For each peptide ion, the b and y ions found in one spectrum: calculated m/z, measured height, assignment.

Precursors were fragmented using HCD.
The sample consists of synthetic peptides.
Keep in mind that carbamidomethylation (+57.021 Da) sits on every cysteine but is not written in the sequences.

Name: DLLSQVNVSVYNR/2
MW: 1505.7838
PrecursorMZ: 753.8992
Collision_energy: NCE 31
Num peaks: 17
175.119 7 y1
229.118 67 b2
289.162 7 y2
342.202 25 b3
429.234 9 b4
452.225 24 y3
551.294 10 y4
557.293 5 b5
638.326 71 y5
656.361 6 b6
737.394 24 y6
851.437 100 y7
869.473 4 b8
950.505 71 y8
1078.564 31 y9
1165.596 75 y10
1278.680 8 y11

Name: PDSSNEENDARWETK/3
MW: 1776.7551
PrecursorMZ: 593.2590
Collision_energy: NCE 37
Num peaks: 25
147.113 56 y1
213.087 88 b2
248.160 100 y2
300.119 33 b3
377.203 5 y3
395.714 38 y6^2+
501.194 15 b5
510.249 10 y8^2+
563.282 13 y4
574.770 5 y9^2+
608.247 4 b11^2+
639.291 13 y10^2+
696.313 25 y11^2+
719.383 18 y5
739.829 21 y12^2+
759.279 4 b7
765.808 5 b13^2+
783.345 37 y13^2+
790.421 71 y6
840.858 38 y14^2+
905.448 34 y7
1019.490 57 y8
1148.533 48 y9
1277.576 26 y10
1391.619 16 y11

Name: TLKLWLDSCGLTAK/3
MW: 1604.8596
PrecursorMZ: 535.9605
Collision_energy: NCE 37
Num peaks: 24
147.113 42 y1
215.139 35 b2
218.150 40 y2
319.198 79 y3
321.702 7 b5^2+
343.234 13 b3
368.687 3 y7^2+
378.244 2 b6^2+
432.282 17 y4
435.758 2 b7^2+
456.318 48 b4
489.303 100 y5
632.324 6 y11^2+
642.397 41 b5
649.334 47 y6
696.371 5 y12^2+
736.366 58 y7
755.481 8 b6
851.393 58 y8
870.508 4 b7
957.540 1 b8
964.477 12 y9
1150.556 10 y10
1263.640 4 y11

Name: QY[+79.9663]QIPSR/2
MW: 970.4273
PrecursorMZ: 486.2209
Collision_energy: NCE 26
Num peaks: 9
175.119 4 y1
262.151 4 y2
359.204 100 y3
372.096 9 b2
472.288 10 y4
500.154 8 b3
600.346 9 y5
613.238 4 b4
843.376 4 y6

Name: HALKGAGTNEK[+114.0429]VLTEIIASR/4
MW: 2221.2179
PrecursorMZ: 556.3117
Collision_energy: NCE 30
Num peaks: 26
175.119 13 y1
209.103 24 b2
223.640 8 y4^2+
262.151 12 y2
280.182 3 y5^2+
322.187 8 b3
333.188 56 y3
395.227 6 y7^2+
407.883 11 b11^3+
425.730 5 b9^2+
440.905 12 b12^3+
446.272 100 y4
478.600 9 b13^3+
490.251 14 b10^2+
512.283 15 b14^3+
555.297 24 b15^3+
559.356 70 y5
611.320 47 b11^2+
660.855 41 b12^2+
688.399 69 y6
717.397 21 b13^2+
767.920 11 b14^2+
789.446 91 y7
832.442 21 b15^2+
888.984 8 b16^2+
902.531 28 y8

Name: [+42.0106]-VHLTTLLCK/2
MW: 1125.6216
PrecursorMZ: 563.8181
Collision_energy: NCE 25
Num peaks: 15
147.113 8 y1
279.145 43 b2
307.143 15 y2
392.229 19 b3
420.228 6 y3
493.277 100 b4
533.312 4 y4
594.325 3 b5
634.359 9 y5
707.409 4 b6
735.407 36 y6
820.493 6 b7
848.491 31 y7
980.523 3 b8
985.550 2 y8

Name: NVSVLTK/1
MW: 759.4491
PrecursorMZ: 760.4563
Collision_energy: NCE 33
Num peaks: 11
147.113 21 y1
214.119 100 b2
248.160 48 y2
301.151 36 b3
361.245 70 y3
400.219 26 b4
460.313 23 y4
513.303 14 b5
547.345 47 y5
614.351 9 b6
646.413 5 y6